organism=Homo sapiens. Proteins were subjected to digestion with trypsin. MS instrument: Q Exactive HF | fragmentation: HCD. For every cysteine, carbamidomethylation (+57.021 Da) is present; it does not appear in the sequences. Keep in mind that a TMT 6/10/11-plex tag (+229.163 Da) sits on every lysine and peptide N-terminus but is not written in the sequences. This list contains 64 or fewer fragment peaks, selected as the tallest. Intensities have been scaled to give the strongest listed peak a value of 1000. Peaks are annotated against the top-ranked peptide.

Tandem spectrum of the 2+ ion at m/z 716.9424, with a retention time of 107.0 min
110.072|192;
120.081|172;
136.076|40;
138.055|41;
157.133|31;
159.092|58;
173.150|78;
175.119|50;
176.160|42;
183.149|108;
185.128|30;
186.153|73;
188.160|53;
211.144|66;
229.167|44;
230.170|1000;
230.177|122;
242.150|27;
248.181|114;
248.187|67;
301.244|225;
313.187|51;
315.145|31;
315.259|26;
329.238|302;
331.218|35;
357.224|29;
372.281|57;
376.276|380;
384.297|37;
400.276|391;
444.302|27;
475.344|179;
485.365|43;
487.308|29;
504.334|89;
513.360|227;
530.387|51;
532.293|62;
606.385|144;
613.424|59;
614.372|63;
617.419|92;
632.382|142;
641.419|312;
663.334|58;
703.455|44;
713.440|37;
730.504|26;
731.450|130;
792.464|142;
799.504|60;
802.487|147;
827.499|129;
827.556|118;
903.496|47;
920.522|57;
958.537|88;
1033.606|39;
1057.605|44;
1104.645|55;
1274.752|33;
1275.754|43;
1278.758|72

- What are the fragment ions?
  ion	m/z
tag ion	230.170
b2	400.276
y1	376.276
b4	641.419
b1	329.238
b3	513.360
a1	301.244
y2	475.344
y3	606.385
y4	792.464
b5	827.499
b6	958.537
a5	799.504
a4	613.424
imm. W	159.092
a2	372.281
y5	920.522
y7	1104.645
int. ALQ	313.187
y5-NH3	903.496
b7	1057.605
a3	485.365
y6	1033.606
int. QW	315.145
int. AL-CO	157.133
int. AL	185.128
int. LQ	242.150

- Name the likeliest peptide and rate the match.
  * VALQWMVK 0.99